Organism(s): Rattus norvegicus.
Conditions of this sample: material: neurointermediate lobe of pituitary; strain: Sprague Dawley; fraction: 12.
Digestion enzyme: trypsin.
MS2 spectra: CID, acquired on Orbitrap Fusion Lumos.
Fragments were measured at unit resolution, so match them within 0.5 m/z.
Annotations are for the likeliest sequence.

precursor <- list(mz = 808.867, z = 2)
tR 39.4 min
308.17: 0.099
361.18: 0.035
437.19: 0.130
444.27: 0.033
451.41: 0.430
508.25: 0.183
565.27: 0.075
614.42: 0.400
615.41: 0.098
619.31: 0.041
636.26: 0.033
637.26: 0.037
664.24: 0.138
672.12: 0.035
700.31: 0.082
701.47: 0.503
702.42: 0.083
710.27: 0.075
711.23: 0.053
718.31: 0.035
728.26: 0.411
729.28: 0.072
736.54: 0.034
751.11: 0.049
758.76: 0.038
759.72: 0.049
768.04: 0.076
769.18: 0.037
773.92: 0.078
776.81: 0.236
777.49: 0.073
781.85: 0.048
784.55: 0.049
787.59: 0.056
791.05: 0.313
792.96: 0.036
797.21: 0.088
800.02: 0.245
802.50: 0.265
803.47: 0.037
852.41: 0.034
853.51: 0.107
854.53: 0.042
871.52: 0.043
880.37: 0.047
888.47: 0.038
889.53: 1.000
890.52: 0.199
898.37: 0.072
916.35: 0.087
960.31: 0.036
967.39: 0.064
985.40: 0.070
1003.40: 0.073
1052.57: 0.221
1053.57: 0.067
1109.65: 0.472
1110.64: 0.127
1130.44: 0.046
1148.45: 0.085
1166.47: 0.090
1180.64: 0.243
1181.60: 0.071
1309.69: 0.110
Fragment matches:
m/z 451.41: y1
m/z 614.42: y2
m/z 701.47: y3
m/z 802.50: y4
m/z 889.53: y5
m/z 1052.57: y6
m/z 1109.65: y7
m/z 1180.64: y8
m/z 1309.69: y9
m/z 308.17: b2
m/z 437.19: b3
m/z 508.25: b4
m/z 565.27: b5
m/z 728.26: b6
m/z 916.35: b8
m/z 1003.40: b9
m/z 1166.47: b10
m/z 784.55: y4-H2O
m/z 871.52: y5-H2O
m/z 710.27: b6-H2O
m/z 797.21: b7-H2O
m/z 898.37: b8-H2O
m/z 985.40: b9-H2O
m/z 1148.45: b10-H2O
m/z 700.31: a6
m/z 800.02: precursor-H2O++
m/z 615.41: y2 isotope
m/z 702.42: y3 isotope
m/z 729.28: b6 isotope
m/z 803.47: y4 isotope
m/z 890.52: y5 isotope
m/z 1053.57: y6 isotope
m/z 1110.64: y7 isotope
m/z 1181.60: y8 isotope
Possible peptides:
1. M[Oxidation]C[Carbamidomethyl]EAGYSTSYK[TMTpro] (confidence 99%)
PTMs: oxidation on M1, carbamidomethylation on C2 and a TMTpro tag on K11; Chemical formula: C62[13C]7H106N14[15N]2O24S2; Calculated mass: 1615.7183 Da; Backbone bonds with an ion: 9 of 10; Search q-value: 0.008; Order not fixed by the main ion series: M1-C2